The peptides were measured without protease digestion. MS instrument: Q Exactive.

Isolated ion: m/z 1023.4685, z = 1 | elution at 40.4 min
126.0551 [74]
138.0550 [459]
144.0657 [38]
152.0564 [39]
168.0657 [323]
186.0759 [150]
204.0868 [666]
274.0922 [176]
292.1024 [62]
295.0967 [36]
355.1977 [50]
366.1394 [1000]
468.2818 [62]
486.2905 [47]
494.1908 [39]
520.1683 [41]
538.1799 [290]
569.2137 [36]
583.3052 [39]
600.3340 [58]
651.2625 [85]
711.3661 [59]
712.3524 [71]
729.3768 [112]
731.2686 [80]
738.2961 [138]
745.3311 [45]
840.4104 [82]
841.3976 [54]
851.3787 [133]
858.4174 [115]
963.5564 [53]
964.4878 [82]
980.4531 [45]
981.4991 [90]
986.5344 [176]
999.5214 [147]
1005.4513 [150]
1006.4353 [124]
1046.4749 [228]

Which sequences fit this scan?
TALSINEEM[+15.9949]
Estimated confidence: almost certain

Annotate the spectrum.
- 295.0967: y2
- 538.1799: y4
- 651.2625: y5
- 738.2961: y6
- 851.3787: y7
- 486.2905: b5
- 600.3340: b6
- 729.3768: b7
- 858.4174: b8
- 520.1683: y4-H2O
- 355.1977: b4-H2O
- 468.2818: b5-H2O
- 583.3052: b6-NH3
- 711.3661: b7-H2O
- 712.3524: b7-NH3
- 840.4104: b8-H2O
- 841.3976: b8-NH3
- 1005.4513: prec-H2O
- 1006.4353: prec-NH3